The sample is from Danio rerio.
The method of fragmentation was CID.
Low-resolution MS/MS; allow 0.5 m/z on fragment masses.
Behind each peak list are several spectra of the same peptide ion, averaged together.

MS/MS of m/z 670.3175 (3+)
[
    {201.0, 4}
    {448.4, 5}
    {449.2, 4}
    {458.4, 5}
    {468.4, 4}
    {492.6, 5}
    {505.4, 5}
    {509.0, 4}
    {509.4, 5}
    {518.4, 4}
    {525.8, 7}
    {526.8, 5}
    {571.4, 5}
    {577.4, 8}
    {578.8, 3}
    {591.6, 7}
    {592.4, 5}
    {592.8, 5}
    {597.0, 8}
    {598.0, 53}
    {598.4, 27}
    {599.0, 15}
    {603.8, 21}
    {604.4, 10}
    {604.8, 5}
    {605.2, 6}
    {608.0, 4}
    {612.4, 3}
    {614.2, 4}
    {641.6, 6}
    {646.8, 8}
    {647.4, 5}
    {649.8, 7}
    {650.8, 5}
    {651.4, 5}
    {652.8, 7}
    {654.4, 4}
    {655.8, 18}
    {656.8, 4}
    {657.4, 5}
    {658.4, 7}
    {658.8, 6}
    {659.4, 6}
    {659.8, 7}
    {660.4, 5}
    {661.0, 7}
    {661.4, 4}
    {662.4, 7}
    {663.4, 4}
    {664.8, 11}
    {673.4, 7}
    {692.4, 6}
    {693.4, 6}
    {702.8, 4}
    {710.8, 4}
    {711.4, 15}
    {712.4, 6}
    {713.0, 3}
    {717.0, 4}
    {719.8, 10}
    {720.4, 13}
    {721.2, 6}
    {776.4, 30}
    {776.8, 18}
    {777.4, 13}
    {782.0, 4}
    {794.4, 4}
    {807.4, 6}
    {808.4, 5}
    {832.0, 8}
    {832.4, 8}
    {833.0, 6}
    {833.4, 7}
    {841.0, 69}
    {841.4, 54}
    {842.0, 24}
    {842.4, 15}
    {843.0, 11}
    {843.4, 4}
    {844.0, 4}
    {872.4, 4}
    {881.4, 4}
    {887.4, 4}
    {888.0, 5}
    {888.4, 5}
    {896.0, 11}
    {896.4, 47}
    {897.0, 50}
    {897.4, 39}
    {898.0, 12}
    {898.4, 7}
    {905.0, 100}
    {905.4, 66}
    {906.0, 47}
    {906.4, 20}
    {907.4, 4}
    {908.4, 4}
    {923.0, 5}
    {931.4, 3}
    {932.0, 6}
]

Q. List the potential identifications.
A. SLQEIQEMDKDDESLTK (confidence 99%)

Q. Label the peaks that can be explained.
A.
m/z 448.4: y4
m/z 571.4: b5
m/z 577.4: y5
m/z 603.8: y15^3+
m/z 655.8: y11^2+
m/z 692.4: y6
m/z 719.8: y12^2+
m/z 776.4: y13^2+
m/z 807.4: y7
m/z 832.0: y14-18^2+
m/z 841.0: y14^2+
m/z 896.0: y15-18^2+
m/z 905.0: y15^2+